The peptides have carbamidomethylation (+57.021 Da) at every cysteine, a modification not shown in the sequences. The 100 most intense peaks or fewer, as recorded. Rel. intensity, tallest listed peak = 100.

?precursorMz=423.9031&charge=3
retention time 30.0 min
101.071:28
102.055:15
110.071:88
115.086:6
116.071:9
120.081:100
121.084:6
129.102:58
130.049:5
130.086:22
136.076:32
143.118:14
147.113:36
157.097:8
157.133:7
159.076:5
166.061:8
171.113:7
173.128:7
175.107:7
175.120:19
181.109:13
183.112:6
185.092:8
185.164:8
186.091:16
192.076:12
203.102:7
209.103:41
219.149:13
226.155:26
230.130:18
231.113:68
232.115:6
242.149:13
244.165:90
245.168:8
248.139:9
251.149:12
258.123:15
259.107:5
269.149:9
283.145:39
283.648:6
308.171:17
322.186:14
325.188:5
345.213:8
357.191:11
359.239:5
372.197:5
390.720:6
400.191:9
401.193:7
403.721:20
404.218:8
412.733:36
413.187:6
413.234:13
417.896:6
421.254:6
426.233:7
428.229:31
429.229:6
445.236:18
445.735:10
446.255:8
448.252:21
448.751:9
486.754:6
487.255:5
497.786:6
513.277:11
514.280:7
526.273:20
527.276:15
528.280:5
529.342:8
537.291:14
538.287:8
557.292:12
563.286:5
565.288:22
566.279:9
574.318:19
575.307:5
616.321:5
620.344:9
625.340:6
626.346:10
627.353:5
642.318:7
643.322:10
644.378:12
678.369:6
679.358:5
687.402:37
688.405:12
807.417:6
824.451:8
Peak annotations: 101.071: a1 | 110.071: immonium H | 120.081: immonium F | 121.084: immonium F 13C | 129.102: y1-H2O | 130.086: y1-NH3 | 143.118: internal-VA-CO | 147.113: y1 | 171.113: internal-VA | 175.107: internal-TT-CO | 181.109: internal-AH-CO | 185.092: internal-TT-H2O | 203.102: internal-TT | 209.103: internal-AH | 226.155: y2-H2O | 242.149: internal-LQ | 244.165: y2 | 245.168: y2 13C | 248.139: a2 | 251.149: internal-HL | 258.123: b2-H2O | 259.107: b2-NH3 | 283.145: b5-H2O 2+ | 283.648: b5-H2O 2+ 13C | 308.171: internal-VAH | 322.186: internal-AHL | 345.213: y3 | 357.191: b3-H2O | 403.721: b7-H2O 2+ | 412.733: y7 2+ | 413.234: y7 2+ 13C | 417.896: p-H2O 3+ | 421.254: internal-VAHL | 428.229: b4-H2O | 429.229: b4-H2O 13C | 446.255: y4 | 448.252: y8 2+ | 448.751: y8 2+ 13C | 497.786: y9 2+ | 557.292: y5-NH3 | 565.288: b5-H2O | 574.318: y5 | 678.369: b6-H2O | 679.358: b6-NH3 | 687.402: y6 | 688.405: y6 13C | 807.417: b7-NH3
Top candidate: QFVAHLQTTPK
Posterior probability: 99%
Modified residues: none
Precursor mass error: -0.2 ppm
Explained intensity: 64%
Neutral mass: 1268.687 Da
Residues the ladder does not order: Q1-F2

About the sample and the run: Protein cleavage by trypsin. Precursors were fragmented using HCD; instrument: Q Exactive.